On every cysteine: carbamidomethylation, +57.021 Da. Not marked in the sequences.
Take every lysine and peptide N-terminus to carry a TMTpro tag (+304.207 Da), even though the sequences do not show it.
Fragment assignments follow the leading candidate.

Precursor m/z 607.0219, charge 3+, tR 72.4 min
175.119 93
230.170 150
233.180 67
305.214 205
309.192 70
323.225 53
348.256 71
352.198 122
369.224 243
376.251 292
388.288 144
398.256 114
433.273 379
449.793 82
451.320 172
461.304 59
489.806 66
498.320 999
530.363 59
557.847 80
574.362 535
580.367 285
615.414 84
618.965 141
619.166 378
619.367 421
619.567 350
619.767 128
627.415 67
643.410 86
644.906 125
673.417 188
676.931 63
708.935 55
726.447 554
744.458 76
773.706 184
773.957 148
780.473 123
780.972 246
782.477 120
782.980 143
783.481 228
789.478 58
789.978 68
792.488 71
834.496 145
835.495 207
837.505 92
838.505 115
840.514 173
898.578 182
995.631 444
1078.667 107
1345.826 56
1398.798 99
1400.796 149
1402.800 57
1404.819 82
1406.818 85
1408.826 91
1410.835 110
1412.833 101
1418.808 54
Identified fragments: 175.119: y1 | 369.224: y3 | 898.578: y5 | 449.793: y5++ | 995.631: y6 | 498.320: y6++ | 376.251: b1 | 433.273: b2 | 643.410: b4 | 352.198: y3-NH3 | 489.806: y6-NH3++ | 1078.667: y7-H3PO4 | 644.906: y9-H3PO4++ | 1345.826: y10-H3PO4 | 673.417: y10-H3PO4++ | 726.447: b5-H3PO4 | 676.931: b8-H3PO4++ | 348.256: a1 | 615.414: a4 | 574.362: p-H3PO4+++ | 530.363: int(PK) | 627.415: int(PPK) | 305.214: intact tag
Call: AGPLT(+79.97)PPKPPR
ID confidence: 99%
Runners-up: nothing close
Chemical formula: C68[13C]14H138N17[15N]4O22P | Calculated mass: 1818.0414 Da | Mass error: +1.4 ppm | Cleavages seen: 7 of 10 | Neutral mass: 1818.044 Da

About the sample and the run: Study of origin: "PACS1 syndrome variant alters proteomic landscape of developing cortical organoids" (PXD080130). Sample organism: Homo sapiens. The proteins had been digested by trypsin. Run on Orbitrap Fusion Lumos, fragmented with HCD.